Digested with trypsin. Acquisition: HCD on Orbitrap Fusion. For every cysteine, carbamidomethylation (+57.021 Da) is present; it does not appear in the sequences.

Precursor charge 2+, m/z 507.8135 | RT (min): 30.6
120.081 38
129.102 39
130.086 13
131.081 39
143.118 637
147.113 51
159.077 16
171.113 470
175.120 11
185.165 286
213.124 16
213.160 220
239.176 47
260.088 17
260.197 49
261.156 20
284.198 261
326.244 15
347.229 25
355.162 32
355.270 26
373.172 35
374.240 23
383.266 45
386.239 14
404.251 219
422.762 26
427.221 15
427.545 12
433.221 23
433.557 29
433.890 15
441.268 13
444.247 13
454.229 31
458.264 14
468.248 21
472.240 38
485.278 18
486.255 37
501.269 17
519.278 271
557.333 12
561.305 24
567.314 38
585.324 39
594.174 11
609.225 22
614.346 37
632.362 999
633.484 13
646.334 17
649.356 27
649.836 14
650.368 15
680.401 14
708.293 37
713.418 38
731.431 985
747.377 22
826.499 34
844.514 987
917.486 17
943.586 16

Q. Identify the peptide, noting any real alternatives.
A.
  AVIVLDGSLK | 99%

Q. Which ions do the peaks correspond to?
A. y1-H2O 129.102, y1-NH3 130.086, a2 143.118, y1 147.113, b2 171.113, int. VI-CO 185.165, int. VI 213.160, int. DGS 260.088, y2 260.197, b3 284.198, int. IVL 326.244, y3 347.229, a4 355.270, int. LDGS 373.172, b4 383.266, y4-H2O 386.239, y4 404.251, y8++ 422.762, int. IVLD 441.268, y5-H2O 501.269, y5 519.278, y6-H2O 614.346, y6 632.362, y7-H2O 713.418, y7 731.431, y8-H2O 826.499, y8 844.514, y9 943.586